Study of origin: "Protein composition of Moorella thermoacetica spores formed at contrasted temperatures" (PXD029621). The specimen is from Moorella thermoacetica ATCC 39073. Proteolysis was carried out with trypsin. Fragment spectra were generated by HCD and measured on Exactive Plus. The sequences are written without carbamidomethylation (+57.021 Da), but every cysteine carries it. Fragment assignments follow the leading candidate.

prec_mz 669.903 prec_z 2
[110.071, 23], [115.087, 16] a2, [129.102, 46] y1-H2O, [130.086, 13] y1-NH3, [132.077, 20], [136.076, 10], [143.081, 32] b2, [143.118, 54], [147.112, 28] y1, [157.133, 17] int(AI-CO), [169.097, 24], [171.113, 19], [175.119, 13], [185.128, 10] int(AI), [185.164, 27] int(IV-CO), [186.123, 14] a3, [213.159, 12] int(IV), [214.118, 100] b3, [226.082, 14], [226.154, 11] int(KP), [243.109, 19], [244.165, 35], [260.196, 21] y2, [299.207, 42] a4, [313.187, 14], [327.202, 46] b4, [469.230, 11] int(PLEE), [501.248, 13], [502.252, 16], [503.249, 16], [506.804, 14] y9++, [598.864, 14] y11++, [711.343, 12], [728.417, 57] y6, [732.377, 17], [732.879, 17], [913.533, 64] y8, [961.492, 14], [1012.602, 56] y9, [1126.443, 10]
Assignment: AAAIVGKPLEELK
Estimated probability: 50%
Alternative assignments: AAALVGKPLEELK (50%)
The I/L forms fit the peaks equally well.
Observed mass: 1337.791 Da